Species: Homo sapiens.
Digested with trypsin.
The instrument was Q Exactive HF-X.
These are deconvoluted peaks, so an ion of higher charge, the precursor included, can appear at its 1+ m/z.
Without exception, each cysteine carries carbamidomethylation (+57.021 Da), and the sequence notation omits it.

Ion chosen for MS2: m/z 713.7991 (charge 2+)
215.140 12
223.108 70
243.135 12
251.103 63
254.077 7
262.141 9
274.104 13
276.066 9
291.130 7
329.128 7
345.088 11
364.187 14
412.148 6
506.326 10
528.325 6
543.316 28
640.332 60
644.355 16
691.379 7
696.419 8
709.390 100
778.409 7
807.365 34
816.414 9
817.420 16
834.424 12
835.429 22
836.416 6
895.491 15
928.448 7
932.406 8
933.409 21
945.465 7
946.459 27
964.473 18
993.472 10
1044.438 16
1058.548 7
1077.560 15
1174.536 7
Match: SADCSVPS[+79.9663]PALDK
Assignment confidence: fairly confident
Competing matches: none found
Mods: phosphorylation on S8
Molecular formula: C55H92N15O25PS
Monoisotopic mass: 1425.5847 Da
Error: -0.7 ppm
Matched intensity: 28%
Cleavages seen: 5 of 12
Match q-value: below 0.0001
Protein match: Protein CBFA2T2 (CBFA2T2, O43439)
Explained peaks: y2 at 262.141, b3 at 274.104, y5 at 543.316, y7-H3PO4 at 709.390, y7 at 807.365, y9-H3PO4 at 895.491, y9 at 993.472